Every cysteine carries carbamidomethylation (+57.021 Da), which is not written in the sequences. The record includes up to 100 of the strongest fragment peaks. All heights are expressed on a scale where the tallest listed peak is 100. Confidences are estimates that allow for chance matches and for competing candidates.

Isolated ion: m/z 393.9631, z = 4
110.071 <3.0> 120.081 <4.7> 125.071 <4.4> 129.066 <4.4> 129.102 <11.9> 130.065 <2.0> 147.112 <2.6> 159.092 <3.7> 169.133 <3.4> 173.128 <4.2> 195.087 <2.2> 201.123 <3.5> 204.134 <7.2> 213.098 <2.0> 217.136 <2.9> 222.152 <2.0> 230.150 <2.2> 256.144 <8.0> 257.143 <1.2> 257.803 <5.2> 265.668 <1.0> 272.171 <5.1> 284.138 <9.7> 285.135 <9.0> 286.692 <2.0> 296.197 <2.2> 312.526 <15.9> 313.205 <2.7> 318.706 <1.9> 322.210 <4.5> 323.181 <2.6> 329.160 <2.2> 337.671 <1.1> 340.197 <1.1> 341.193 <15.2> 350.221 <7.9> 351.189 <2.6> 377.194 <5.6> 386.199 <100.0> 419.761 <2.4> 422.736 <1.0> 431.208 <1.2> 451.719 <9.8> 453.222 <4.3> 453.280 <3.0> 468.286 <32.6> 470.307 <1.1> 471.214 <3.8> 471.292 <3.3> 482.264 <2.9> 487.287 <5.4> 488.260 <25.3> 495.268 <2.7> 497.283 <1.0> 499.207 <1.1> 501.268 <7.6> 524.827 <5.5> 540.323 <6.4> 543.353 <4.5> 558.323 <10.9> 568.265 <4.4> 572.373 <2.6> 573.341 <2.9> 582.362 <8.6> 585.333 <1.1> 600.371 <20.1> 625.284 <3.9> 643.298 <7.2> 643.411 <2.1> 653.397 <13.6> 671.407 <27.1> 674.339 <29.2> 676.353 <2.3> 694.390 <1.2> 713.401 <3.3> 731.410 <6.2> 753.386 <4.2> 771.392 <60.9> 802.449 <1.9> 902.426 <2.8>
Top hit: AGTKLSLMPWFHGK
Confidence in the match: 99%
PTMs: none; Molecular formula: C74H113N19O17S; Mass error: -3.1 ppm; Share of listed intensity explained: 68%; Bond coverage: 11 of 13; From protein: Tyrosine-protein kinase CSK (CSK, P41240); Residues: 73-86; Taxon: Homo sapiens; Residues the ladder does not order: T3-L5
Fragment assignments: 386.199 [y6++]; 771.392 [y6]; 674.339 [y5]; 671.407 [b7]; 488.260 [y4]; 341.193 [y3]; 653.397 [b7-H2O]; 129.102 [y1-H2O]; 558.323 [b6]; 451.719 [y7++]; 284.138 [int. PW]; 285.135 [int. FH]; 256.144 [int. PW-CO]; 501.268 [y13+++]; 204.134 [y2]; 257.803 [y6+++]; 120.081 [imm(F)]; 568.265 [int. PWFH]; 129.066 [b2]; 173.128 [int. LS-CO]; 625.284 [int. PWFHG]; 471.214 [int. WFH]; 159.092 [imm(W)]; 201.123 [int. LS]; 471.292 [b5]; 453.280 [b5-H2O]; 110.071 [imm(H)]; 482.264 [y12+++]; 902.426 [y7]; 147.112 [y1]; 323.181 [y3-H2O]; 676.353 [b12-H2O++]; 195.087 [int. HG]; 329.160 [y5-NH3++]; 230.150 [int. TK]; 643.411 [a7]; 802.449 [b8]; 431.208 [int. PWF]; 340.197 [b4-H2O]; 337.671 [y5++]

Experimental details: This sample is of Homo sapiens origin. The digestion used trypsin. The fragments were produced by HCD.